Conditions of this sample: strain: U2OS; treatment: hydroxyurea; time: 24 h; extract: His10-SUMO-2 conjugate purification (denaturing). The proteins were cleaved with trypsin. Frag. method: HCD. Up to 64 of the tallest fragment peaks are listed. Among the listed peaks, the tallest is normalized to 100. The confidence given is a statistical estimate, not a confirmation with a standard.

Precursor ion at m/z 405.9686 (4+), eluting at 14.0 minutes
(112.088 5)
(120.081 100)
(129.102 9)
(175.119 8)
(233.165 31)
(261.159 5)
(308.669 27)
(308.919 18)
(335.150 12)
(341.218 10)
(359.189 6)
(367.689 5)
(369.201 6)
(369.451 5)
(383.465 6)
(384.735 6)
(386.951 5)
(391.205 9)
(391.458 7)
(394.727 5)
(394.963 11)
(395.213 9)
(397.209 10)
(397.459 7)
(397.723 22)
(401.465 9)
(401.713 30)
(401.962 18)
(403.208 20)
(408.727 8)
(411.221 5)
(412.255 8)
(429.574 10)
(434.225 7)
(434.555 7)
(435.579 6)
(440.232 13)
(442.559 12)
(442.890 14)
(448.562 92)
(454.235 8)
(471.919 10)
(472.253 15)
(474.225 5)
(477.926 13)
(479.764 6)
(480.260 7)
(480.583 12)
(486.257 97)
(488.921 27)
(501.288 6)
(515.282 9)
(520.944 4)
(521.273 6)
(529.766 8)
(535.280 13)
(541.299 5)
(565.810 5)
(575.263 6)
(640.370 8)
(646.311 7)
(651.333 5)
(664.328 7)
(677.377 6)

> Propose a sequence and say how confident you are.
- FLERNRAAATRC[Carbamidomethyl]R (0.99)

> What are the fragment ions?
  175.119 y1
  335.150 y2
  367.689 y6++
  403.208 y7++
  359.189 y9+++
  411.221 y10+++
  308.669 y10++++
  454.235 y11+++
  369.201 y12++++
  261.159 b2
  408.727 b6++
  479.764 b8++
  515.282 b9++
  565.810 b10++
  429.574 b11+++
  474.225 y3-NH3
  646.311 y5-NH3
  472.253 y8-H2O++
  529.766 y9-NH3++
  233.165 a2
  401.465 precursor-H2O++++
  401.713 precursor-NH3++++
  112.088 imm R-NH3
  120.081 imm F
  308.919 y10++++ iso1
  369.451 y12++++ iso1
  401.962 precursor-NH3++++ iso1